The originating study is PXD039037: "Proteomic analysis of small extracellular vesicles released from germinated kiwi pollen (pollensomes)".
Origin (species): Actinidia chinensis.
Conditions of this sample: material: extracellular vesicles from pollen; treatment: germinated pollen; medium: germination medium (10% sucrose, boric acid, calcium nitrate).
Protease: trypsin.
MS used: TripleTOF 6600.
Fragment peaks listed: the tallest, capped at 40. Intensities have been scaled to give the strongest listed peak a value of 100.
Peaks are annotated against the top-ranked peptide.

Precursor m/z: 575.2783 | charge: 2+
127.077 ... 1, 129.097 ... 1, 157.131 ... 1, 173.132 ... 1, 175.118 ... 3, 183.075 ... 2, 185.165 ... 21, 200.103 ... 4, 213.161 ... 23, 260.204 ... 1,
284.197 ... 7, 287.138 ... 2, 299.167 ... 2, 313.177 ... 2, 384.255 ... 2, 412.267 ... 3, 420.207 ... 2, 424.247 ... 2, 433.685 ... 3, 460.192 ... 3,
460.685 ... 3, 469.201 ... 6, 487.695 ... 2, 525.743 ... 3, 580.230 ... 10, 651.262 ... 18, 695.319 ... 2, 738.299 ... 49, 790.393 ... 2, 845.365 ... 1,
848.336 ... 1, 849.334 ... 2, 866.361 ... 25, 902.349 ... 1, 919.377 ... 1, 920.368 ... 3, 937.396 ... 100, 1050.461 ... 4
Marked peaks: 937.396 y8+, 738.299 y6+, 866.361 y7+, 213.161 b2+, 185.165 a2+, 651.262 y5+, 580.230 y4+, 284.197 b3+, 469.201 y8++, 200.103 int. AQ, 1050.461 y9+, 525.743 y9++, 460.192 y8-H2O++, 433.685 y7++, 460.685 y8-NH3++, 175.118 y1+, 920.368 y8-NH3+, 420.207 y3+, 849.334 y7-NH3+, 848.336 y7-H2O+, 919.377 y8-H2O+
Hits: {"VLAQSAC(cam)NMR": 0.99}
PTMs: carbamidomethylation on C7; Formula: C45H80N16O15S2; Calculated monoisotopic mass: 1148.5430 Da; Precursor error: -0.9 ppm; Explained intensity: 91%; Bonds covered: 8 of 9; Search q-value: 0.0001; Protein's organism: Actinidia chinensis; Precursor neutral mass: 1148.542 Da